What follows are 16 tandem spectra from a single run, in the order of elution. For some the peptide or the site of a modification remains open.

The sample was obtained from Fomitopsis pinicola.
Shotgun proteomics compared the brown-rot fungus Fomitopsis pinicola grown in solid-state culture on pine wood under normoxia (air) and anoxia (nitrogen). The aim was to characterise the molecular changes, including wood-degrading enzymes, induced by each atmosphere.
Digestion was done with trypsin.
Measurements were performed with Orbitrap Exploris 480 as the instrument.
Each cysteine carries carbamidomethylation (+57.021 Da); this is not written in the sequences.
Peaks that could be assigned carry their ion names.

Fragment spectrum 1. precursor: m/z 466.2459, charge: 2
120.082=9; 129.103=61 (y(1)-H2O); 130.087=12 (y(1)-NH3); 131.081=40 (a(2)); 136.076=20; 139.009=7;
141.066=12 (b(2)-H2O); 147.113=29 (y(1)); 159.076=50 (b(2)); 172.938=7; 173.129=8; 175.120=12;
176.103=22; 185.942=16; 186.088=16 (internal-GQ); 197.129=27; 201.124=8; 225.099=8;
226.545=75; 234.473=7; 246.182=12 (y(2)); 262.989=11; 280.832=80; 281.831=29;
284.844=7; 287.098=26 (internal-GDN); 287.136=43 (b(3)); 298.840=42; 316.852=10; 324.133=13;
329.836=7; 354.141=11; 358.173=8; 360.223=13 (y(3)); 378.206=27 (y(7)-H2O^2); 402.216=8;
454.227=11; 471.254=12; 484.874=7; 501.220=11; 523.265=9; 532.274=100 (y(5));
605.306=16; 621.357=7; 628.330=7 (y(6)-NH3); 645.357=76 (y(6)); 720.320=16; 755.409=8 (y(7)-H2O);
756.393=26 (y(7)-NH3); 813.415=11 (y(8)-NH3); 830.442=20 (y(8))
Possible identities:
1) TGQLGDNVK (prob. 99%)
Measured neutral mass: 930.477 Da

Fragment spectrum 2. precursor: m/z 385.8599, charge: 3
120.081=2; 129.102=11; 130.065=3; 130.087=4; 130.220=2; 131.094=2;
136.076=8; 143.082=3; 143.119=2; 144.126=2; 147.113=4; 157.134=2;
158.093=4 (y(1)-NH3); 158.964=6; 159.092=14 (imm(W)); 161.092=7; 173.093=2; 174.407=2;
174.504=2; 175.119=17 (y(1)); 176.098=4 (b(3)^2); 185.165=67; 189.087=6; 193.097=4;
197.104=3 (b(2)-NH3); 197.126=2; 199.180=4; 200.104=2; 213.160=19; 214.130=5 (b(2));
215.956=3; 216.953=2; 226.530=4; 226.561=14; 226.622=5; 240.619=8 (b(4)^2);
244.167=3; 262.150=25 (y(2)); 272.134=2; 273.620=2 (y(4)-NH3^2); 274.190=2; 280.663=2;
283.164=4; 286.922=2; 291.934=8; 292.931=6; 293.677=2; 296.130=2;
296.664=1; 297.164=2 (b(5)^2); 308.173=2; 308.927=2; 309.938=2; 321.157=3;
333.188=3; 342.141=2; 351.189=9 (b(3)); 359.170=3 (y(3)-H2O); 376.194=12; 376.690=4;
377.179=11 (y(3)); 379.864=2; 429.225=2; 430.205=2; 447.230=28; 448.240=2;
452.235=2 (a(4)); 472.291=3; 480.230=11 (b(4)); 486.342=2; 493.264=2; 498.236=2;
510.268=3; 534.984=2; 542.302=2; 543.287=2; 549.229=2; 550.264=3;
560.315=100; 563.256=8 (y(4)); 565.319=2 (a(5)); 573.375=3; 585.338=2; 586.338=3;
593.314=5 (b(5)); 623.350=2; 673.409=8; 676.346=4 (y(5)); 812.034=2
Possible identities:
1) GRHELWDSR (prob. 99%)
Measured neutral mass: 1154.558 Da

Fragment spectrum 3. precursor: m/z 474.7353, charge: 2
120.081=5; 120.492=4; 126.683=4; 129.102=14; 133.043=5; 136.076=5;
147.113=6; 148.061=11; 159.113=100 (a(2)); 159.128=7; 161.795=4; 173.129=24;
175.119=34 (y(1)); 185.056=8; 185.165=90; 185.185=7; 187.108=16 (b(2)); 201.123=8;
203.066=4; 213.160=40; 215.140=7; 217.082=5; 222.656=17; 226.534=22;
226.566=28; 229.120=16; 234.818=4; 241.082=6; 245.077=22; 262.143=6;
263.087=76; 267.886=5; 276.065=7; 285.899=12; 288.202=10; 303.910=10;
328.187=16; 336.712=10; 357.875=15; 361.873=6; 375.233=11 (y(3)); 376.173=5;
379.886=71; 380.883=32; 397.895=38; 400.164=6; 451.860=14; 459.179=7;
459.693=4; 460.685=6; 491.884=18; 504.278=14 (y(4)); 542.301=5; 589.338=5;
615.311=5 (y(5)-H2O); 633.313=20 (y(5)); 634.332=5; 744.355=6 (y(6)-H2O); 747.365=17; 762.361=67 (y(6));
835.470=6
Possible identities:
1) VSEEELSR (prob. 99%)
Measured neutral mass: 947.456 Da

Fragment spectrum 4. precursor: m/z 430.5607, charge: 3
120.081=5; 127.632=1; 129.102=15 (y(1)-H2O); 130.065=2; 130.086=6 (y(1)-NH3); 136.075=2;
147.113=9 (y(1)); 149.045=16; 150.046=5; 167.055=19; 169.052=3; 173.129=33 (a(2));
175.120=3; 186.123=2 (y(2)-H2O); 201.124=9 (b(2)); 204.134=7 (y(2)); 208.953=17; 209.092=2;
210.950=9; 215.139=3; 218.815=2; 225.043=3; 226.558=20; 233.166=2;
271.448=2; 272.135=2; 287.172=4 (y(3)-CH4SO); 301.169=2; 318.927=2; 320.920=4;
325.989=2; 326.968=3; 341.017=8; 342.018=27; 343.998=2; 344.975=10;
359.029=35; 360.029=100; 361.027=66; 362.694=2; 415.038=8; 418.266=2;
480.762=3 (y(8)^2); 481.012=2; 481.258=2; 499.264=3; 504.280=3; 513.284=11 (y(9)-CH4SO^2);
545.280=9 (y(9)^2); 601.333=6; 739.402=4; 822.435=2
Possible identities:
1) SLEGRPWLM[+15.9949]GK (prob. 90%)
Measured neutral mass: 1288.660 Da

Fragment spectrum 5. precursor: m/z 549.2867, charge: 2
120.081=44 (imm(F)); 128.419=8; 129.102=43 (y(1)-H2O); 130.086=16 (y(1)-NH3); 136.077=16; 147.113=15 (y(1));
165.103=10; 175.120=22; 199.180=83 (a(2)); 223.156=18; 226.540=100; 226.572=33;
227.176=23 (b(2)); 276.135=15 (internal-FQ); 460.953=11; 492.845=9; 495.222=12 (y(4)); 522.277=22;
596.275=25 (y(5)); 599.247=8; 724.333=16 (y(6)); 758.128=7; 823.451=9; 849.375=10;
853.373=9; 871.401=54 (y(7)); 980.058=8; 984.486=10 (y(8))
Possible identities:
1) LIFQTCTSK (prob. 99%)
Measured neutral mass: 1096.559 Da

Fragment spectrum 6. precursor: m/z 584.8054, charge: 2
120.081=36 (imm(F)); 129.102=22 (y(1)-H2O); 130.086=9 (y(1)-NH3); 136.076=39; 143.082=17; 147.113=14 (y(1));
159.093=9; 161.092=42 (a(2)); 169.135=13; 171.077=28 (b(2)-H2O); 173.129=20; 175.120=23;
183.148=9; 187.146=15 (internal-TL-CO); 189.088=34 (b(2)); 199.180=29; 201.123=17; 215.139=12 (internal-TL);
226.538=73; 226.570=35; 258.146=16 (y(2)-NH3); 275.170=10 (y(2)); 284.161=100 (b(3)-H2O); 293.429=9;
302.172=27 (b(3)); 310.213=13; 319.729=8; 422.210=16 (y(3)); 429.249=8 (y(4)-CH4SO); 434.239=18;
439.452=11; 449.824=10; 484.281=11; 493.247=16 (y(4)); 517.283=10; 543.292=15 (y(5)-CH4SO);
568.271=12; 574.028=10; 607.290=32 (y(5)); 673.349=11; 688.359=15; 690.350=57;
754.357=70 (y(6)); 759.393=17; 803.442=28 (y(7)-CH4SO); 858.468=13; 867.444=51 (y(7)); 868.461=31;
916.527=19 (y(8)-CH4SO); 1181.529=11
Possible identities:
1) STLLFNAM[+15.9949]QK (prob. 99%)
Measured neutral mass: 1167.596 Da

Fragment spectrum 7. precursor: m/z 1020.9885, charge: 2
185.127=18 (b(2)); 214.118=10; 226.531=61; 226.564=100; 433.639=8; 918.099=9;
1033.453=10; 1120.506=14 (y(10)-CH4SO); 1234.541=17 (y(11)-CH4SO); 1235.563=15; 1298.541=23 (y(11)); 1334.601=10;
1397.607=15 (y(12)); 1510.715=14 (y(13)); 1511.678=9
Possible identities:
1) AITSSALVNSGQICM[+15.9949]STER (prob. 60%)
2) something else (prob. 40%)
Measured neutral mass: 2039.962 Da

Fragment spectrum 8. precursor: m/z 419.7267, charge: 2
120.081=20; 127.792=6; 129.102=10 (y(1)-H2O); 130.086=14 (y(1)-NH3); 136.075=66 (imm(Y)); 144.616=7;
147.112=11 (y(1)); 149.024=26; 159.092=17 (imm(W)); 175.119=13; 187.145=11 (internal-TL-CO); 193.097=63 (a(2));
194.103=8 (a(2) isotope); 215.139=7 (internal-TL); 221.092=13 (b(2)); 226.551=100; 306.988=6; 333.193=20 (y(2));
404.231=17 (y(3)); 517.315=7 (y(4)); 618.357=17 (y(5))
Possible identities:
1) GYTLAWK (prob. 99%)
Measured neutral mass: 837.439 Da

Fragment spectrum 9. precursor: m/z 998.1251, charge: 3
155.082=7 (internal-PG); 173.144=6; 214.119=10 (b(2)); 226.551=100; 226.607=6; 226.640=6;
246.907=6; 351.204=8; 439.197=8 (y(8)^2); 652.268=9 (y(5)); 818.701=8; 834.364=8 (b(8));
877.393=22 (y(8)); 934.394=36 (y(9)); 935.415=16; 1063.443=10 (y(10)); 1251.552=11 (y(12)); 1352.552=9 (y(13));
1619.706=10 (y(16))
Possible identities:
1) VNEDGATFIHTSTPGLTSTEGPGATCESR (prob. 90%)
Measured neutral mass: 2991.353 Da

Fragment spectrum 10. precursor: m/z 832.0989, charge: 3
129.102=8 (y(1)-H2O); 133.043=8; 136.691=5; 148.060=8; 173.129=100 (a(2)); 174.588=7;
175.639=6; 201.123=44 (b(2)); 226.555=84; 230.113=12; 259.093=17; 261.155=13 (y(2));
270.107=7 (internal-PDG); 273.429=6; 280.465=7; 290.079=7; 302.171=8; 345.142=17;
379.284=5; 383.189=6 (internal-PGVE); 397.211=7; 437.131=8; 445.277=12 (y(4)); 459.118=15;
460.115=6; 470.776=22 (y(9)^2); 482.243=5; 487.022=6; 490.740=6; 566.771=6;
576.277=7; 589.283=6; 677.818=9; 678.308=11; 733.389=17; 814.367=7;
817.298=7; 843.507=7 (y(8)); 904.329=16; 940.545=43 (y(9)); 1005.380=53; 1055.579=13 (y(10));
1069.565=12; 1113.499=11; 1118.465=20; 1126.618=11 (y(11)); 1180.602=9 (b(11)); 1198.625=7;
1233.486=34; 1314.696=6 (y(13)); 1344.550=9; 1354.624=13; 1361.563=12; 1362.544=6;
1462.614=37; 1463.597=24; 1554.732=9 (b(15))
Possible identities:
1) SLPLRNPDGTESTADPGVEIAINK (prob. 90%)
Measured neutral mass: 2493.275 Da

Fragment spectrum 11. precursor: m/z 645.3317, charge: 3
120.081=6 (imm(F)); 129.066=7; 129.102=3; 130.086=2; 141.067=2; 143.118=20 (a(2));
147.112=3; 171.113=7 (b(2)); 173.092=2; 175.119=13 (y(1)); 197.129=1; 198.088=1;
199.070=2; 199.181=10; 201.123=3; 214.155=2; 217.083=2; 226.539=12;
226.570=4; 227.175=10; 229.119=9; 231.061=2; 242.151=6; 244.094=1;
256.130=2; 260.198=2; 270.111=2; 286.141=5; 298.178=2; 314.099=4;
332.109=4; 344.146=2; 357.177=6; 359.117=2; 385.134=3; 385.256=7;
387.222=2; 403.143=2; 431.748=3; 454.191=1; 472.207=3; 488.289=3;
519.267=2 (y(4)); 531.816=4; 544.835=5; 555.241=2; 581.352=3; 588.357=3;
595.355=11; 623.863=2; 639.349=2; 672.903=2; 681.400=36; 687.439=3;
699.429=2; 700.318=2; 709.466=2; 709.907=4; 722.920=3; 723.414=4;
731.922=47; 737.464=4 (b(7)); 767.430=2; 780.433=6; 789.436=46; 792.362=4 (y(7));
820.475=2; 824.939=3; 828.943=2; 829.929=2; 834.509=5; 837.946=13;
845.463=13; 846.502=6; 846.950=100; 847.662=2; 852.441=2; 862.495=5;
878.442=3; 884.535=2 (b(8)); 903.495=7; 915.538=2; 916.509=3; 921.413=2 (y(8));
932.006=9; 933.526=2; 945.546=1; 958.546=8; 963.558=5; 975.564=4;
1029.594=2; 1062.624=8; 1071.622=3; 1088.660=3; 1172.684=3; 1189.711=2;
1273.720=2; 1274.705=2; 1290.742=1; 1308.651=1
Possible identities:
1) LGLRPTVFEEGSEAWSR (prob. 90%)
Measured neutral mass: 1932.973 Da
Another precursor seems to contribute: AGIDDTATTLIYTGRPLR/3 at m/z 645.35, with b(2) 129.07, b(3) 242.15, b(4) 357.18, y(3) 385.26, b(5) 472.21, y(6) 699.43, y(7) 862.50, y(9) 1088.66, y(10) 1189.71

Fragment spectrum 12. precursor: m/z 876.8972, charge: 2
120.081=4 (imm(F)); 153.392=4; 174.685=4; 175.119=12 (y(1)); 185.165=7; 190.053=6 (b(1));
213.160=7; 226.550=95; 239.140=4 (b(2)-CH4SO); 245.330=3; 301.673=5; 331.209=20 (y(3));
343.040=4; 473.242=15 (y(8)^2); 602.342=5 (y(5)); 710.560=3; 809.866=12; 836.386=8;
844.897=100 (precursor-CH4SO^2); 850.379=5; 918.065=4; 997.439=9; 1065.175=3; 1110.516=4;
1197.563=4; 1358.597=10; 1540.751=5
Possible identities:
1) [+42.0106]-M[+15.9949]LNFEDVEDRDGVR (prob. 90%)
Measured neutral mass: 1751.780 Da

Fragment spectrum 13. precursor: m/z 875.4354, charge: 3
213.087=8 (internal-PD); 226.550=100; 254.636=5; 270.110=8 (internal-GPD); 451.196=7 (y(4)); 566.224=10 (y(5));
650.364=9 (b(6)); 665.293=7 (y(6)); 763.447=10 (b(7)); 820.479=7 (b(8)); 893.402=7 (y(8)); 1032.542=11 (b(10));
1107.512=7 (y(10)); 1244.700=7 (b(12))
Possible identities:
1) HSLIAQIGPDLVADSDVEVVDCSGK (prob. 90%)
Measured neutral mass: 2623.284 Da

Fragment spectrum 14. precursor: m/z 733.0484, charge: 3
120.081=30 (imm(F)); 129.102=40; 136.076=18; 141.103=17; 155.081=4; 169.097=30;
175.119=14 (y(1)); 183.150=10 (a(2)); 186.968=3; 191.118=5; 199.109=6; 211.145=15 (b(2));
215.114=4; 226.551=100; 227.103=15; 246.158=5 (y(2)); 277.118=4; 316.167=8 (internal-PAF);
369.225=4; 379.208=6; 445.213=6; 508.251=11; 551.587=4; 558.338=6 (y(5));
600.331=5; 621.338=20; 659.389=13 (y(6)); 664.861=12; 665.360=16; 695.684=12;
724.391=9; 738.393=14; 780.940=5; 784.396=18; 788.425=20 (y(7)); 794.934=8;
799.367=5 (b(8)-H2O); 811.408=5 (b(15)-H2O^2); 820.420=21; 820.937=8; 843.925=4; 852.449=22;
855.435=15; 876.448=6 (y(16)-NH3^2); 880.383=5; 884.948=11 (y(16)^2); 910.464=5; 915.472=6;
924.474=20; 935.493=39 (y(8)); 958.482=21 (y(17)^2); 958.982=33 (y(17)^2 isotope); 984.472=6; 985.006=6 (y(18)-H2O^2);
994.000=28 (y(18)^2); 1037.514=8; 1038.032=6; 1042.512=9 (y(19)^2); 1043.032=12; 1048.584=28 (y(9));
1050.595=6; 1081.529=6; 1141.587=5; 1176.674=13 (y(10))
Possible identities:
1) IPAFEGSDGFKLFETQAIAR (prob. 99%)
Measured neutral mass: 2196.123 Da

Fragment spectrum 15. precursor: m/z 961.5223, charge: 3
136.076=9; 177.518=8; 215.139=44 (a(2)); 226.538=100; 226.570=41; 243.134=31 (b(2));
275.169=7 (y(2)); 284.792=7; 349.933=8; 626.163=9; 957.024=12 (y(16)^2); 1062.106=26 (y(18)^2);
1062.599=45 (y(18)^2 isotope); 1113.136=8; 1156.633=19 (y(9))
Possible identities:
1) EIISDTTPITQSVELVSWRPLLEQK (prob. 60%)
2) something else (prob. 40%)
Measured neutral mass: 2881.545 Da

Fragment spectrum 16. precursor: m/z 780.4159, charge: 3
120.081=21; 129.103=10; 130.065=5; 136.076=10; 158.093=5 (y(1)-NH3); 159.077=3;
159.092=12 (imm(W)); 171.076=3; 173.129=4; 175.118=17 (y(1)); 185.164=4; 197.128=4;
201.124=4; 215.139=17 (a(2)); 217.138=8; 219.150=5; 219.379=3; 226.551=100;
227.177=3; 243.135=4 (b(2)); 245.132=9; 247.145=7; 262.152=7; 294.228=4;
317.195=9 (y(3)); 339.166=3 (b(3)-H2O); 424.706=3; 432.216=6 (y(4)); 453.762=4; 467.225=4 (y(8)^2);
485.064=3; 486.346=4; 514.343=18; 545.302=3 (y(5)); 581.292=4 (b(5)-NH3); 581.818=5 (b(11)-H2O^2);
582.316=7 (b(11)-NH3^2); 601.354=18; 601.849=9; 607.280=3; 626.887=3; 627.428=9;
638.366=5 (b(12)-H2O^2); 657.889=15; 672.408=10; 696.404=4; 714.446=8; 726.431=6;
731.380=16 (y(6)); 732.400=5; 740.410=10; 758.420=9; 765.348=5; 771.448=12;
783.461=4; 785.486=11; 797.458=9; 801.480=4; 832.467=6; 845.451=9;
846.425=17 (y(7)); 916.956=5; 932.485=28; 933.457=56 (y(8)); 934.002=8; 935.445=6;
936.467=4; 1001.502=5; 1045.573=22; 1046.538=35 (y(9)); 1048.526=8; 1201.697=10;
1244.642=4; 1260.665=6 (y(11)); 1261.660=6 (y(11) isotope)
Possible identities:
1) ELNQLKGPAQTLLSDWLDAAR (prob. 99%)
Measured neutral mass: 2338.226 Da